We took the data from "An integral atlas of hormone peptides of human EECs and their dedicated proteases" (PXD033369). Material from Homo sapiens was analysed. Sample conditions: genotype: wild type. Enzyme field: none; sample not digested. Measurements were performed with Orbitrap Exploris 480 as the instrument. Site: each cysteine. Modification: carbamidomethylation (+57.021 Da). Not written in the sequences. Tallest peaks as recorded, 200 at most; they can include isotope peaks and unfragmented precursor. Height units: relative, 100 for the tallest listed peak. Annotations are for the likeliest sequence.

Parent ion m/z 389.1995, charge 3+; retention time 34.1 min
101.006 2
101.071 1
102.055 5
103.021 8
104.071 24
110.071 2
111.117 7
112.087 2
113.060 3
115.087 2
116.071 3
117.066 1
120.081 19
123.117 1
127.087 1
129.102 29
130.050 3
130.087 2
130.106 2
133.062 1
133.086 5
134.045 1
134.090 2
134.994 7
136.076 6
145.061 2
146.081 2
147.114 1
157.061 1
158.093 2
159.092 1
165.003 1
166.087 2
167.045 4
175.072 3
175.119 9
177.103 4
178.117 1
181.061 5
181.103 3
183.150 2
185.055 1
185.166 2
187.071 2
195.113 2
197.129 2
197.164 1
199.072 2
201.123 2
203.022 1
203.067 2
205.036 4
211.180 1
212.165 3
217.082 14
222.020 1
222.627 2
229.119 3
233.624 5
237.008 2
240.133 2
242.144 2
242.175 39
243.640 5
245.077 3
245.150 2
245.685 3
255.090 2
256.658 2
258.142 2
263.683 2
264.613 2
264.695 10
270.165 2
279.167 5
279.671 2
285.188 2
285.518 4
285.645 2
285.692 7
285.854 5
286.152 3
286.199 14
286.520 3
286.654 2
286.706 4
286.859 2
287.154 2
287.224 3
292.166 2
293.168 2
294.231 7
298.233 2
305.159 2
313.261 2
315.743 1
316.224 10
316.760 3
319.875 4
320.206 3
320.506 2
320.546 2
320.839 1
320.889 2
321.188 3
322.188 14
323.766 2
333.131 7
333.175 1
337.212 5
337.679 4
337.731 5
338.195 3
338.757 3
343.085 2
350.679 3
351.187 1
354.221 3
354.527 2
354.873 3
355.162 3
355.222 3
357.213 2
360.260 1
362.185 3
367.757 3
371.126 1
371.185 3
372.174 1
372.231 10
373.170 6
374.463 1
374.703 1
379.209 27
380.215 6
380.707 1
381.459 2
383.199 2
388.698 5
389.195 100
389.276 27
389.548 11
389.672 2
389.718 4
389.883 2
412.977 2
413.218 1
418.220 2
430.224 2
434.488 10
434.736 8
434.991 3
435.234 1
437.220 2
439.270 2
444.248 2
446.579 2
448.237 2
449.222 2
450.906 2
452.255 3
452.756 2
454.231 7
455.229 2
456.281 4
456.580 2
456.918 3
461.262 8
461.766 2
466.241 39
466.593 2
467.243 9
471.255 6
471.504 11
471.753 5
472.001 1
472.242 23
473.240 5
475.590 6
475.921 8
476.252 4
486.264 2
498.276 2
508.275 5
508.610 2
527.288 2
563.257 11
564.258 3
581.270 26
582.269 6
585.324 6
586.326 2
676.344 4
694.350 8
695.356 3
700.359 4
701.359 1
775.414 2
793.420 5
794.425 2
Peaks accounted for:
175.12 y1
322.19 y2
379.21 y3
466.24 y4
233.62 y4^2+
581.27 y5
694.35 y6
793.42 y7
461.26 y8^2+
245.08 b2
373.17 b3
472.24 b4
585.32 b5
700.36 b6
350.68 b6^2+
158.09 y1-NH3
305.16 y2-NH3
362.19 y3-NH3
563.26 y5-H2O
676.34 y6-H2O
775.41 y7-H2O
452.26 y8-H2O^2+
355.16 b3-H2O
454.23 b4-H2O
217.08 a2
444.25 a4
383.20 precursor-H2O^3+
357.21 int(EKV)
456.28 int(KVLD)
102.06 immonium E
112.09 immonium R-NH3
120.08 immonium F
380.22 y3 13C
452.76 y8-H2O^2+ 13C
461.77 y8^2+ 13C
467.24 y4 13C
564.26 y5-H2O 13C
582.27 y5 13C
586.33 b5 13C
695.36 y6 13C
701.36 b6 13C
794.43 y7 13C
Candidate peptides:
1. DEKVLDSGFR [0.99]
Precursor mass error: -0.7 ppm
Source protein: Polymeric immunoglobulin receptor (PIGR, P01833)
Position in protein: 583-592
Species: Homo sapiens
Residues the ladder does not order: D1-E2